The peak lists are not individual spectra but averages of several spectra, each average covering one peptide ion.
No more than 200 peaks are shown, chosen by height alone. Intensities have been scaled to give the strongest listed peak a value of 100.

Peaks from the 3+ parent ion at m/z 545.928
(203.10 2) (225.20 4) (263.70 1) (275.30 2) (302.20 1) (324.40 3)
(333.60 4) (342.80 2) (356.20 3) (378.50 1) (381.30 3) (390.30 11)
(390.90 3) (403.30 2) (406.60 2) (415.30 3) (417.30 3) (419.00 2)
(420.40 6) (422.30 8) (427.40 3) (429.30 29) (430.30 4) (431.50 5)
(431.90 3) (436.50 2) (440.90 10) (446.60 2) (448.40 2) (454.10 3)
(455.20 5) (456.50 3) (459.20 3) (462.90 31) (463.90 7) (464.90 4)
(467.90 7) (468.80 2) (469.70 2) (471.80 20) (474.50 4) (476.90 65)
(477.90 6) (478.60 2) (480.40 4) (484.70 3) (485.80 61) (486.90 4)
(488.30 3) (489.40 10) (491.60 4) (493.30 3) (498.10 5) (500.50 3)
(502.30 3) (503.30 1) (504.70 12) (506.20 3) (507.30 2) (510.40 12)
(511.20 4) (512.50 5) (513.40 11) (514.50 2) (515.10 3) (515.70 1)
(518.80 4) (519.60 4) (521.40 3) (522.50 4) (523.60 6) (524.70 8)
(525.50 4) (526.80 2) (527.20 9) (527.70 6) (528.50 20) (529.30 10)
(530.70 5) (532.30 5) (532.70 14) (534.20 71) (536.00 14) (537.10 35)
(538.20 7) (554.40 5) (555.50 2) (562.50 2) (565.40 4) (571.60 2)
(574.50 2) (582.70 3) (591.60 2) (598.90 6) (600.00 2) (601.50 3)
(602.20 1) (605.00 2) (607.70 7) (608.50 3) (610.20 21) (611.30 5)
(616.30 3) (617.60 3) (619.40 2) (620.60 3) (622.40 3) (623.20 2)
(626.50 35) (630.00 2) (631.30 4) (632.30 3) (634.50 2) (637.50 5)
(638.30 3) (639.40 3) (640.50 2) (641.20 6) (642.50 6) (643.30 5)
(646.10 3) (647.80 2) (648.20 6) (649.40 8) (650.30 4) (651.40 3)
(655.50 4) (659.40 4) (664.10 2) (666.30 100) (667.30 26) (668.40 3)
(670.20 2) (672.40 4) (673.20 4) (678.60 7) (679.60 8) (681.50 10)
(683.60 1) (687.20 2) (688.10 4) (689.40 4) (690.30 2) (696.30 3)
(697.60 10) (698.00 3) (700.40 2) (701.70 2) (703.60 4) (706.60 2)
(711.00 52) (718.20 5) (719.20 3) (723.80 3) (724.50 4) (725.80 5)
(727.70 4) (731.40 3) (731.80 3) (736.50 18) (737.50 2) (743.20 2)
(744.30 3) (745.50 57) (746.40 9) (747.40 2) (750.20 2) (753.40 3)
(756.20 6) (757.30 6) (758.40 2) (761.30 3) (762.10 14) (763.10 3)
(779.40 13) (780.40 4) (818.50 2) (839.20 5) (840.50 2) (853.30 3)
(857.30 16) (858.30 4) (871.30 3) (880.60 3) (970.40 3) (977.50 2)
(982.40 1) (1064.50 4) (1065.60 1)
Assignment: SHMVVSDTLEDFQK (confidence 99%)
Modified residues: none; Formula: C70H110N18O25S; Theoretical neutral mass: 1634.7610 Da; Intensity explained: 38%
Identified fragments: 422.30 = y3, 537.10 = y4, 666.30 = y5, 779.40 = y6, 390.30 = y6 2+, 440.90 = y7 2+, 356.20 = b3, 455.20 = b4, 756.20 = b7, 857.30 = b8, 429.30 = b8 2+, 970.40 = b9, 485.80 = b9 2+, 681.50 = b12 2+, 745.50 = b13 2+, 489.40 = y8-H2O 2+, 532.70 = y9-H2O 2+, 476.90 = b9-H2O 2+, 736.50 = b13-H2O 2+, 538.20 = y4 isotope, 667.30 = y5 isotope, 780.40 = y6 isotope, 858.30 = b8 isotope

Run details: The biological material was derived from Rattus norvegicus. The fragmentation method was CID. Fragment m/z values are accurate only to about 0.5.